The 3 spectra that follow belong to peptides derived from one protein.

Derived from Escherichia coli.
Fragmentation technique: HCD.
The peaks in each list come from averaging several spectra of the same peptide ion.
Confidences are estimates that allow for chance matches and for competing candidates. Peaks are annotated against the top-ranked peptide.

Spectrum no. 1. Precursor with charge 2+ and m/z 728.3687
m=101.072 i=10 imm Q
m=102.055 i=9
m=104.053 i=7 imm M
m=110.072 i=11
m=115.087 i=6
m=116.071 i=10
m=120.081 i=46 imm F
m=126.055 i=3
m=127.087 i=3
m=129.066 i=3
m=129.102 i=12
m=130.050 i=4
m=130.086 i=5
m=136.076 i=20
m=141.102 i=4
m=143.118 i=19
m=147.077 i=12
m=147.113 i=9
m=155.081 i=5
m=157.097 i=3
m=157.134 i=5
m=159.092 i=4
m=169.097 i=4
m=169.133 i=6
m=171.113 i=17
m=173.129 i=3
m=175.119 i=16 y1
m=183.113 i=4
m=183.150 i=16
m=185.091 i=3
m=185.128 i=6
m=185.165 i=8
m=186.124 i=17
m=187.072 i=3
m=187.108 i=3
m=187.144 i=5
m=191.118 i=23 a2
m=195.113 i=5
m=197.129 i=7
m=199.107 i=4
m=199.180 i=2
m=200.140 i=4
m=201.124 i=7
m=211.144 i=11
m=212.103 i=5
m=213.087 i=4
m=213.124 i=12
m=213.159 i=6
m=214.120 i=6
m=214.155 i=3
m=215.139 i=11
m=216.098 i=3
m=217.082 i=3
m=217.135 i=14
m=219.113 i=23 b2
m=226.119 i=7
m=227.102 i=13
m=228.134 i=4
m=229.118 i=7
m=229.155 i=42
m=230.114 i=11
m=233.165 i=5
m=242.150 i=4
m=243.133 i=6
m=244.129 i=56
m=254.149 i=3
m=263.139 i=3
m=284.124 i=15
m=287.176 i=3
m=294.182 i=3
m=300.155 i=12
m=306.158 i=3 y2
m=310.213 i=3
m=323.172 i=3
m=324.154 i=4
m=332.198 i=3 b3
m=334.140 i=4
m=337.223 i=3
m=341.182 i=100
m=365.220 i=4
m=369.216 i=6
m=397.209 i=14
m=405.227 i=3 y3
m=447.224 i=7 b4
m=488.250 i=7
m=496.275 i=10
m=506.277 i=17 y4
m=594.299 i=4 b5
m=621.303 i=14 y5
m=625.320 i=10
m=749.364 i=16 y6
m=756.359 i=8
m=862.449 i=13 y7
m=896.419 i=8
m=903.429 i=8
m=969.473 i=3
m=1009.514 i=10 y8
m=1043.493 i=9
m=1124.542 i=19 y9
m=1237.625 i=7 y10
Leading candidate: AFIDFLQN[+0.9840]TVMR
Conf.: secure

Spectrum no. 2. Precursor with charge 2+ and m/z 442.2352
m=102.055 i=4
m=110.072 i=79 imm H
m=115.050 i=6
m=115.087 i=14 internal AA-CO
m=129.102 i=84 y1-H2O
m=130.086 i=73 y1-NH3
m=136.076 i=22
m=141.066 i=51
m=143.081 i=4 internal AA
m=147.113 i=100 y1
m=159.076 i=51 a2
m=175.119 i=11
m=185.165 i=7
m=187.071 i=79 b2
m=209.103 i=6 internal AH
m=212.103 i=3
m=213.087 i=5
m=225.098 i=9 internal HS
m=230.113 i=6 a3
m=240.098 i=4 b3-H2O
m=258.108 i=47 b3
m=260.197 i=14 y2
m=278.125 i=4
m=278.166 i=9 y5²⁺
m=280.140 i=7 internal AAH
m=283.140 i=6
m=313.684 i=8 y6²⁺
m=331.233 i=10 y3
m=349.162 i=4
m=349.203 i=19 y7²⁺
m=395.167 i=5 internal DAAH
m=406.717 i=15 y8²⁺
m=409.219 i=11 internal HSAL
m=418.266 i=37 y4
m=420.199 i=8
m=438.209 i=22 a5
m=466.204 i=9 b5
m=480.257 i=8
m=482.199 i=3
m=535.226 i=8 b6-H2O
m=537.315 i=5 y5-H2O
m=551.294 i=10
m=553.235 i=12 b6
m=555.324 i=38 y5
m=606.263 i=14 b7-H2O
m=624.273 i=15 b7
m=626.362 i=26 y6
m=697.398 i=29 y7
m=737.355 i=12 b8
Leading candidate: ADAAHSALK
Conf.: secure

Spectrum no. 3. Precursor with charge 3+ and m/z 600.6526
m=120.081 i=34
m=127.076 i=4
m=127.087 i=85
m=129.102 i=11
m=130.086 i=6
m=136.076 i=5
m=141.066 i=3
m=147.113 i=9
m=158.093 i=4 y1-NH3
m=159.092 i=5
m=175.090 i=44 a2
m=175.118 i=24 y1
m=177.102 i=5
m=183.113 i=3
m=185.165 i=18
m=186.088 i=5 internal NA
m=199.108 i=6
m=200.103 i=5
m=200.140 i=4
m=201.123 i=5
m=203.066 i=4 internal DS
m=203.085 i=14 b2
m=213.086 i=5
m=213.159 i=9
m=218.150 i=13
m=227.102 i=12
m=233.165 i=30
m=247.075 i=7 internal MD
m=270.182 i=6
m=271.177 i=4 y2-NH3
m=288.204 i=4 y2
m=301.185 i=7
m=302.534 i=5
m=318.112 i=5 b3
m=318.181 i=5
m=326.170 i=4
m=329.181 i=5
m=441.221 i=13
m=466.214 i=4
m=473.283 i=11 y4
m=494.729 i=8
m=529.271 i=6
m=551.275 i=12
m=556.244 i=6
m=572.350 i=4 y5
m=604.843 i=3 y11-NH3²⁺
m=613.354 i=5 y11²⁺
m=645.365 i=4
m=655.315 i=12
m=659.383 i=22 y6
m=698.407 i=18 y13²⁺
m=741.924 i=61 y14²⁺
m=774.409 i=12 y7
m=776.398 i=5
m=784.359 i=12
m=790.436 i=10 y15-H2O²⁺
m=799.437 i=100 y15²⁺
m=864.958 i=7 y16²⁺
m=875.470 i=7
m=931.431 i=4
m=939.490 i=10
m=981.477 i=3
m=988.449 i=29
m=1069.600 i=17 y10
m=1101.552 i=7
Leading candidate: AMDSGLRPVVDSVNAIR
Conf.: secure

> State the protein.
Uncharacterized protein YiaF (yiaF, P0ADK0).

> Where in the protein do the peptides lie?
AFIDFLQNTVMR (36-47), AMDSGLRPVVDSVNAIR (83-99), ADAAHSALK (132-140).

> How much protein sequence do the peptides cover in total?
Coverage 16% (38/236 residues).